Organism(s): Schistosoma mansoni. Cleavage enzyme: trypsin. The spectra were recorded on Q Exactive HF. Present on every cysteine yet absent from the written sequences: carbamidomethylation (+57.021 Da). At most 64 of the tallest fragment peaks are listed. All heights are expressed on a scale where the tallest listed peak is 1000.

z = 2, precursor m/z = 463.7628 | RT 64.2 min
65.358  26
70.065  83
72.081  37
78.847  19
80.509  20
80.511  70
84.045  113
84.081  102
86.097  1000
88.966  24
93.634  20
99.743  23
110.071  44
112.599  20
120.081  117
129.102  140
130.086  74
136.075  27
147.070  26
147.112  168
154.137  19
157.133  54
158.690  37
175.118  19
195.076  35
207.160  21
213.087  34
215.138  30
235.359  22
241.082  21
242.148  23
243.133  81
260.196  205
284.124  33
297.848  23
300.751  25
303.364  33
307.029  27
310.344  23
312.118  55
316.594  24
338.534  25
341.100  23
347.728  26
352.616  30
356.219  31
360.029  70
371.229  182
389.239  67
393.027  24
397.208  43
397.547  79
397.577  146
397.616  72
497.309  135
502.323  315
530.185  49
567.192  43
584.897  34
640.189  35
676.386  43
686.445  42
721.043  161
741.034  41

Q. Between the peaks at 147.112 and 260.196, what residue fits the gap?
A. The spacing comes out at 113.084. That corresponds to leucine or isoleucine (L/I), residue mass 113.084.

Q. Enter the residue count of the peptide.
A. Number of residues: 8.

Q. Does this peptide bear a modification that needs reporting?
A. Yes, record cyclisation to pyroglutamate on the N-terminus.

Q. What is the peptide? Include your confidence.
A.
- [-17.0265]-QEALLEIK [99%]

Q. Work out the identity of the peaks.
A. 84.045 (a1) | 84.081 (imm K-NH3) | 86.097 (imm L/I) | 129.102 (y1-H2O) | 130.086 (y1-NH3) | 147.112 (y1) | 213.087 (a2) | 215.138 (internal LE-CO) | 241.082 (b2) | 243.133 (internal LE) | 260.196 (y2) | 284.124 (a3) | 312.118 (b3) | 356.219 (internal LLE) | 371.229 (y3-H2O) | 389.239 (y3) | 502.323 (y4) | 686.445 (y6)